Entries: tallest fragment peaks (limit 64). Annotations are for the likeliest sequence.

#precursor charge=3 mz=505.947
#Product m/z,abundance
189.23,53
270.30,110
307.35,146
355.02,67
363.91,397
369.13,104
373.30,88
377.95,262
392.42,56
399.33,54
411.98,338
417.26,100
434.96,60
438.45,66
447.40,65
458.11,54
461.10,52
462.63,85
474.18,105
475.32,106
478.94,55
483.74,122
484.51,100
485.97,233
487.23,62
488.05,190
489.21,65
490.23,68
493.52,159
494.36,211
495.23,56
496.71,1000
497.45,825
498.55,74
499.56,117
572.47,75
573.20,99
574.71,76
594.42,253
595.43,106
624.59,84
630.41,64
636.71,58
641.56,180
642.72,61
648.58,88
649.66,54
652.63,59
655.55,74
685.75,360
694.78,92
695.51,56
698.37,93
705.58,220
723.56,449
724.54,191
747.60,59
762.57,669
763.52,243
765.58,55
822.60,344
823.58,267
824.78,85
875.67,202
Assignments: 369.13 = b6-H2O 2+; 373.30 = y3; 377.95 = b6 2+; 434.96 = b8 2+; 438.45 = y8 2+; 488.05 = y9 2+; 499.56 = b9-H2O 2+; 572.47 = b10 2+; 624.59 = b5-NH3; 630.41 = y5-H2O; 641.56 = b5; 642.72 = b5 isotope; 648.58 = y5; 685.75 = b12 2+; 694.78 = y12 2+; 705.58 = y6; 762.57 = y7; 763.52 = y7 isotope; 875.67 = y8
Candidates, best first:
  KRQEVLGGFQPEK | 99%
Chemical formula: C67H110N20O20; Calculated monoisotopic mass: 1514.8205 Da; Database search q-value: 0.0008; Precursor neutral mass: 1514.819 Da; Residues whose order the peaks leave open: R2-E4, F9-Q10, P11-E12

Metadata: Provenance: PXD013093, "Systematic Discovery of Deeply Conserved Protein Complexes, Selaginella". The sample under study is from Selaginella moellendorffii. Recorded for this sample: run type: fraction series; material: green tissue; extract: native protein extract, size exclusion chromatography; fraction: SEC fraction 23. Digestion protease: trypsin. The instrument was Orbitrap Fusion Lumos. Expect fragment mass errors of up to 0.5 m/z.